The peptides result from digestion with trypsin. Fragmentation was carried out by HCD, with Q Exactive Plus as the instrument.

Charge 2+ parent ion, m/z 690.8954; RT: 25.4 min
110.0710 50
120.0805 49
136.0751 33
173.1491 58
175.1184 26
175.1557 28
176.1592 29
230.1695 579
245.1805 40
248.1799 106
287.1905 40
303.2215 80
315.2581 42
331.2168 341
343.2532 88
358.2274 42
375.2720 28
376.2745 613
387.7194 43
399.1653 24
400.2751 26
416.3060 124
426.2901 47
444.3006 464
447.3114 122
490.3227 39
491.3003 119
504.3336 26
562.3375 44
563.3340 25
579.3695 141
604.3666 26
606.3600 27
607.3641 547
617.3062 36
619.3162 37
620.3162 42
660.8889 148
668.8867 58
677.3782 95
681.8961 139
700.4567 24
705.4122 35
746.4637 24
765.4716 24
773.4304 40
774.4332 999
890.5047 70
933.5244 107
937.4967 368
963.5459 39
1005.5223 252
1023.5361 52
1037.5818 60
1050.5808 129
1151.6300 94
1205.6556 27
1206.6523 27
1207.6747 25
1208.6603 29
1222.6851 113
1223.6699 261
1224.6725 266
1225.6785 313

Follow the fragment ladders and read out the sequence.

The neutral mass is 1379.776 Da for the 2+ precursor at m/z 690.8954.

y ions read from the C-terminal end; the starting point is water plus a proton (19.018):
y1 376.2745: +357.2567 = K(+229.16)
y2 491.3003: +115.0258 = D
y3 677.3782: +186.0779 = W
y4 774.4332: +97.0550 = P
y5 937.4967: +163.0635 = Y
y6 1050.5808: +113.0841 = L/I
Beyond the last y ion, up to the whole peptide (MH+): 330.20 = T with the terminal +229.16

The b series is read from the N-terminus and starts from a proton (1.007):
b1 331.2168: +330.2095 = T with the terminal +229.16
b2 444.3006: +113.0838 = L/I
b3 607.3641: +163.0635 = Y
b? 1005.5223: +398.1582 = an open gap
Delta (MH+ - H2O - last b): 357.25 = K(+229.16)

(+229.16)-TIYPWDK(+229.16), calculated mass 1379.785 Da, is the peptide that was matched. The ladders do not distinguish L from I.

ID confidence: 99%
Identified fragments: {"136.0751": "imm. Y", "230.1695": "tag ion", "303.2215": "a(1)", "331.2168": "b(1)", "376.2745": "y(1)", "387.7194": "y(4)^2+", "399.1653": "PWD internal", "416.3060": "a(2)", "426.2901": "b(2)-H2O", "444.3006": "b(2)", "491.3003": "y(2)", "579.3695": "a(3)", "607.3641": "b(3)", "677.3782": "y(3)", "681.8961": "precursor-H2O^2+", "774.4332": "y(4)", "937.4967": "y(5)", "1005.5223": "b(6)", "1050.5808": "y(6)"}